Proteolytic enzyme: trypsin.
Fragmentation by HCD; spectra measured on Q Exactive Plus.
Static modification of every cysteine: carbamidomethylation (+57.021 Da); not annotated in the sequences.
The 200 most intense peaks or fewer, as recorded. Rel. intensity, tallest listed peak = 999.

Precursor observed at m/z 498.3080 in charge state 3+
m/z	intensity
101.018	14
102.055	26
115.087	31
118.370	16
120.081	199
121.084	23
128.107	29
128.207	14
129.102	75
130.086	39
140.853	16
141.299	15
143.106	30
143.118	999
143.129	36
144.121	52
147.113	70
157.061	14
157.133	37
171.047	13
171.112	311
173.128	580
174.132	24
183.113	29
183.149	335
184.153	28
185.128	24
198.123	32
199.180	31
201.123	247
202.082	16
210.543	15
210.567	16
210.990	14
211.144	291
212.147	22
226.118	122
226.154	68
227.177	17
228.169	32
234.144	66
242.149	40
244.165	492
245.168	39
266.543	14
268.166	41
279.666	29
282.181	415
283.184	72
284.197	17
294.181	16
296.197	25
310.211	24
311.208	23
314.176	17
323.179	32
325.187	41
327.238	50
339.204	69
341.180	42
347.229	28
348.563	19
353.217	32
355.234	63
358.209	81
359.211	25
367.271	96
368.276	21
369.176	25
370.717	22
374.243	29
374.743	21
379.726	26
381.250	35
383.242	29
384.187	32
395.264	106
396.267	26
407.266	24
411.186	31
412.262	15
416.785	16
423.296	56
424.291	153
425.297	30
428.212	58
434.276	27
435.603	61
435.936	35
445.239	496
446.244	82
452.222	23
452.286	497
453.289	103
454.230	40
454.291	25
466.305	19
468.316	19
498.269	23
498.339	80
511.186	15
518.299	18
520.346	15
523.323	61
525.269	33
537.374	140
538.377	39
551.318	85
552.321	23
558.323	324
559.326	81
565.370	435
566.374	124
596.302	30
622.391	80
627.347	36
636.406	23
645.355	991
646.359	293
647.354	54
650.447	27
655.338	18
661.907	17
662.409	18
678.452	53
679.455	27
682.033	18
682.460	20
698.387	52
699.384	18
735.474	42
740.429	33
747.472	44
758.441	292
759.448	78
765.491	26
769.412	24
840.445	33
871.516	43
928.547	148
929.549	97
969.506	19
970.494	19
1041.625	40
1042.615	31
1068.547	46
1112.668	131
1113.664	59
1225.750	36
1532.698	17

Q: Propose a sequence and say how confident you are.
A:
- AVPLALGILSISNPK [99%]

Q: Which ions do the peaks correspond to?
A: y1-18 at 129.102 | y1-17 at 130.086 | a2 at 143.118 | a2 isotope at 144.121 | y1 at 147.113 | int(LA-28) at 157.133 | b2 at 171.112 | int(LS-28) at 173.128 | int(LS-28) isotope at 174.132 | int(LS-18) at 183.113 | int(PL-28) at 183.149 | int(PL-28) isotope at 184.153 | int(LA) at 185.128 | int(IL-28) at 199.180 | int(LS) at 201.123 | int(SN) at 202.082 | int(PL) at 211.144 | int(PL) isotope at 212.147 | y2-18 at 226.154 | int(IL) at 227.177 | int(ALG) at 242.149 | y2 at 244.165 | y2 isotope at 245.168 | b3 at 268.166 | y5^2 at 279.666 | int(PLA) at 282.181 | int(PLA) isotope at 283.184 | int(LGI) at 284.197 | int(VPL) at 310.211 | y6-18^2 at 314.176 | y6^2 at 323.179 | y3-17 at 341.180 | int(LALG) at 355.234 | y3 at 358.209 | y3 isotope at 359.211 | y7-18^2 at 370.717 | y7^2 at 379.726 | b4 at 381.250 | int(PLAL) at 395.264 | int(PLAL) isotope at 396.267 | a5 at 424.291 | a5 isotope at 425.297 | y4-17 at 428.212 | b5-18 at 434.276 | y4 at 445.239 | y4 isotope at 446.244 | b5 at 452.286 | b5 isotope at 453.289 | b5 2nd isotope at 454.291 | a6 at 537.374 | a6 isotope at 538.377 | y5 at 558.323 | y5 isotope at 559.326 | b6 at 565.370 | b6 isotope at 566.374 | b7 at 622.391 | y6-18 at 627.347 | y6 at 645.355 | y6 isotope at 646.359 | y13^2 at 661.907 | y13^2 isotope at 662.409 | b8 at 735.474 | y7-18 at 740.429 | y7 at 758.441 | y7 isotope at 759.448 | y8 at 871.516 | y9 at 928.547 | y9 isotope at 929.549 | y10 at 1041.625 | y11 at 1112.668 | y11 isotope at 1113.664 | y12 at 1225.750

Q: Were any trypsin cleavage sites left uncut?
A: None were missed.

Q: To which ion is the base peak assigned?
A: mz=143.118; ion=a2; description=the first 2 residues (AV), charge 1+, minus CO

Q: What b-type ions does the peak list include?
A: b2, b3, b4, b5, b6, b7 and b8.

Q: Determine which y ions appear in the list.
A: y1, y2, y3, y4, y5, y6, y7, y8, y9, y10, y11, y12 and y13.